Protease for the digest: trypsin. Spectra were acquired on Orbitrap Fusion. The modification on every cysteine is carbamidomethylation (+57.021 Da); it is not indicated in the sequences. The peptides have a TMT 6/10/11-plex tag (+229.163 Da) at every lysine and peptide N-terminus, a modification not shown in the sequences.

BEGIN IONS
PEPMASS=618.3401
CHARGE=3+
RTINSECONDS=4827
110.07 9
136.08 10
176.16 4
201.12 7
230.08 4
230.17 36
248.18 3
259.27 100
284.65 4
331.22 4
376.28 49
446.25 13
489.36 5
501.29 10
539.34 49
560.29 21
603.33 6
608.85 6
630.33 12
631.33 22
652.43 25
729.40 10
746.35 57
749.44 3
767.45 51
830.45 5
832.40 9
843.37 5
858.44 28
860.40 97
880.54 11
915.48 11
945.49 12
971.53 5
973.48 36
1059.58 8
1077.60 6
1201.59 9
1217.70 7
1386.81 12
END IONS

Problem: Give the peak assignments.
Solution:
136.08  imm. Y
230.08  int(DN)
230.17  tag ion
331.22  b1
376.28  y1
446.25  b2
539.34  y2
560.29  b3
603.33  y8-NH3^2+
631.33  b4
652.43  y3
746.35  b5
749.44  y4-H2O
767.45  y4
832.40  a6
843.37  b6-NH3
860.40  b6
880.54  y5
945.49  a7
973.48  b7
1201.59  b9

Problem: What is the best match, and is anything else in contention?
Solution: {"TDNADNLIDLYK": "99%"}

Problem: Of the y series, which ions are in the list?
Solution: y1, y2, y3, y4 and y5.

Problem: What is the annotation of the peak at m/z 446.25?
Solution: You are looking at b2 at m/z 446.25, which corresponds to the first 2 residues (TD), charge 1+.

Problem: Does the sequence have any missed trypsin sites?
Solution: None present.